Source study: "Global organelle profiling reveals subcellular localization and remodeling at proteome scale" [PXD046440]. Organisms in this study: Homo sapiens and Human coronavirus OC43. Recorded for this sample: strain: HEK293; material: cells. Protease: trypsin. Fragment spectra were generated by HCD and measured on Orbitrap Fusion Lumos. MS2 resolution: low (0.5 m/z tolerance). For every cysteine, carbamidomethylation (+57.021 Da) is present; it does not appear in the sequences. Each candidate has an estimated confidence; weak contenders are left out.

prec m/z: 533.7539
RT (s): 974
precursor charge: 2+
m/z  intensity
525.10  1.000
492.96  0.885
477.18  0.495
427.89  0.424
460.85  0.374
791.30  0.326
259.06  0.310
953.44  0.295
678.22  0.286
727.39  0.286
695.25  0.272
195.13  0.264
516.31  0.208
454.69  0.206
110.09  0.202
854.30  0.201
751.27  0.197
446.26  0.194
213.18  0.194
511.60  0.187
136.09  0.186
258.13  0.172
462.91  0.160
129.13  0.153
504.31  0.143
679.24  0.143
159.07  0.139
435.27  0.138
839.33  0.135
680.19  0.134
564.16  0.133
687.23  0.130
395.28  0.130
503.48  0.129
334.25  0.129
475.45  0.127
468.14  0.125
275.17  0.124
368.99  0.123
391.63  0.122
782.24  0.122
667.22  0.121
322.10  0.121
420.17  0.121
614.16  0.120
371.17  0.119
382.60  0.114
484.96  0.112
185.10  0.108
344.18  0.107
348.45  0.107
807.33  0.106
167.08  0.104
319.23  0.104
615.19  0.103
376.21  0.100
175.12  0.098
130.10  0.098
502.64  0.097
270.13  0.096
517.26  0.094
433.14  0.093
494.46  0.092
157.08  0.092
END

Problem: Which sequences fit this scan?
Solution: QM(ox)LNELM(ox)R
Confidence: 99%

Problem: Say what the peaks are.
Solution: y1 at 175.12, y2 at 322.10, y3 at 435.27, y4 at 564.16, y5 at 678.22, y6 at 791.30, y1-H2O at 157.08, y7-H2O^2 at 460.85, b2-H2O at 258.13, b2-NH3 at 259.06, b3-H2O at 371.17, b5-H2O at 614.16, b6-H2O at 727.39, precursor-H2O^2 at 525.10, y5+i at 679.24

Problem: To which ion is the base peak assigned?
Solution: The peak at m/z 525.10 is assigned to precursor-H2O^2, which represents the whole peptide after loss of water.

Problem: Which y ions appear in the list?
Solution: y1, y2, y3, y4, y5 and y6.

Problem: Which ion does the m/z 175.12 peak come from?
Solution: Identity of m/z 175.12: y1 - the last residue (R), charge 1+.

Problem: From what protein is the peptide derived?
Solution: Pericentriolar material 1 protein (PCM1, Q15154, Homo sapiens), residues 1077 to 1084.